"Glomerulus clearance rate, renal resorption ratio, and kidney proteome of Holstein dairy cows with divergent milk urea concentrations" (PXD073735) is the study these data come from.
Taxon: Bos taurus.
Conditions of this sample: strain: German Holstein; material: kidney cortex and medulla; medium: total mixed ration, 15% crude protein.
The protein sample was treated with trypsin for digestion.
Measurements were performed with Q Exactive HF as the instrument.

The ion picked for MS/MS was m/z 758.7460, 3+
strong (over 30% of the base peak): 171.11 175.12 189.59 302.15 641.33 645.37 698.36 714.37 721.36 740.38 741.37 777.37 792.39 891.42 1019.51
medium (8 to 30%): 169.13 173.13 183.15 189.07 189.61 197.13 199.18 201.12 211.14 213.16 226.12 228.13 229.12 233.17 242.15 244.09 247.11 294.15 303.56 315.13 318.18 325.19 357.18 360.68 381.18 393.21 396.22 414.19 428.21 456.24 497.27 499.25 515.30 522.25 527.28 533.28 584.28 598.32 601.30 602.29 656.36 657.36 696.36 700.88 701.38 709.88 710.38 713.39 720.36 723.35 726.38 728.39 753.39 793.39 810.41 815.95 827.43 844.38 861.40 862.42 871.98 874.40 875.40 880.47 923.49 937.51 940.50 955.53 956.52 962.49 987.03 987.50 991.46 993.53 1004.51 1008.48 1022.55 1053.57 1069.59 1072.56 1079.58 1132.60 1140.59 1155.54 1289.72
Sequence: MGLVDQLVEPLGPGVKPPEE(me)R
Confidence in the match: 80%
Next best: MGLVDQLVEPLGPGVKPPE(me)ER [10%]
Same sequence; the site is what is uncertain.
Measured neutral mass: 2273.216 Da
Annotation (top candidate):
175.12 y1
189.07 b2
302.15 b3
318.18 y2
641.33 y5
645.37 y12++
700.88 y13-H2O++
701.38 y13-NH3++
709.88 y13++
710.38 y13++ isotope
815.95 y15++
937.51 y17++
987.03 y18++
1022.55 y9
1079.58 y10
1289.72 y12